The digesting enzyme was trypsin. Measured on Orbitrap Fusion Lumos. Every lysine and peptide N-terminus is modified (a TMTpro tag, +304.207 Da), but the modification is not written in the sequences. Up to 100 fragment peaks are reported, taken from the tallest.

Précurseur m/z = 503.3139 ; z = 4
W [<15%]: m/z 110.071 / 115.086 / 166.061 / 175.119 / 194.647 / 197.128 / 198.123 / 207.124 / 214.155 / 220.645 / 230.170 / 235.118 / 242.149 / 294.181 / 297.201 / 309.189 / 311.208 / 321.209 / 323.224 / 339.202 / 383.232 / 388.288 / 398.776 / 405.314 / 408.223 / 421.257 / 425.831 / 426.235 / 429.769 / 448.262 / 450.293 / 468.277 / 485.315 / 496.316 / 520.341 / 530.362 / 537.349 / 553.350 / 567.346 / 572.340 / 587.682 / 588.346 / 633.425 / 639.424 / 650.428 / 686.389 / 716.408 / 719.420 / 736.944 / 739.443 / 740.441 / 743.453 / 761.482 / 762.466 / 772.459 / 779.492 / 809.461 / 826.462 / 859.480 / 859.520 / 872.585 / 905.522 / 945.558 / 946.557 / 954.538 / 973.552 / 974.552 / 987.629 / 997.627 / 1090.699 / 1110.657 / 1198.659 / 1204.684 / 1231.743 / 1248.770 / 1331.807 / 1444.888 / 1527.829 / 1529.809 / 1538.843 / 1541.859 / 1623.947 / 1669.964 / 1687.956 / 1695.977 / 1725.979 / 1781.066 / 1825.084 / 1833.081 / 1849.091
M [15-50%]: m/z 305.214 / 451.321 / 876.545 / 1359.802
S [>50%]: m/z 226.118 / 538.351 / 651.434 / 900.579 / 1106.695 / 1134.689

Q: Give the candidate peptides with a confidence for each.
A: YKPHPQISK [confident, 99%]

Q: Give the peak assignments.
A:
1134.689  b4
538.351  y2
900.579  b2
651.434  y3
1106.695  a4
226.118  internal PQ
876.545  y5
1359.802  b6
451.321  y1
305.214  cleaved tag
468.277  b1
762.466  y4-17
1331.807  a6
859.520  y5-17
198.123  internal PQ-28
761.482  y4-18
779.492  y4
872.585  a2
207.124  internal PH-28
110.071  imm. H
339.202  internal PQI
235.118  internal PH
997.627  b3
530.362  internal KP
214.155  internal QI-28
1110.657  y7
1231.743  b5
426.235  internal PQIS
520.341  y2-18
633.425  y3-18
242.149  internal QI
429.769  y5-18^2
736.944  b7^2